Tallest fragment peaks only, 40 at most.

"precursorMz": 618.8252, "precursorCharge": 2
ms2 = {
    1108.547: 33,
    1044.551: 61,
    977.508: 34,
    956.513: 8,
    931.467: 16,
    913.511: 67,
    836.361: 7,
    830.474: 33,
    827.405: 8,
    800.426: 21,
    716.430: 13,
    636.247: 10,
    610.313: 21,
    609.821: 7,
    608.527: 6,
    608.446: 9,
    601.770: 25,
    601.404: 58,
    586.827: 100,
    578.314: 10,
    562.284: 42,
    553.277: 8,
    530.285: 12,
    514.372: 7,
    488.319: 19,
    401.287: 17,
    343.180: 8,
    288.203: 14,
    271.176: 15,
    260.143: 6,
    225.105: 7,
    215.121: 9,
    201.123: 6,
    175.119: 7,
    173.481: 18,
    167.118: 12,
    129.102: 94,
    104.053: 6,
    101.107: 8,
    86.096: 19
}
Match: KMM(+15.99)NDSILRL
Confidence in the match: 99%
Also possible: -
Elemental formula: C51H93N15O16S2
Calculated monoisotopic mass: 1235.6366 Da
Precursor mass error: -0.6 ppm
Bond coverage: 9 of 9
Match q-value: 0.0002
Species: Homo sapiens
Residues whose order the peaks leave open: none
Fragment assignments: 288.203 [y2]; 401.287 [y3]; 514.372 [y4]; 601.404 [y5]; 716.430 [y6]; 830.474 [y7]; 977.508 [y8]; 1108.547 [y9]; 260.143 [b2]; 636.247 [b5]; 836.361 [b7]; 553.277 [b9^2]; 271.176 [y2-NH3]; 913.511 [y8-CH4SO]; 1044.551 [y9-CH4SO]; 343.180 [b3-CH4SO]; 101.107 [a1]; 586.827 [p-CH4SO^2]; 609.821 [p-H2O^2]; 610.313 [p-NH3^2]; 86.096 [imm(L/I)]; 104.053 [imm(M)]

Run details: The sample is from Homo sapiens. The workflow contained no protease digestion step. Instrument: Orbitrap Fusion (fragmentation by HCD).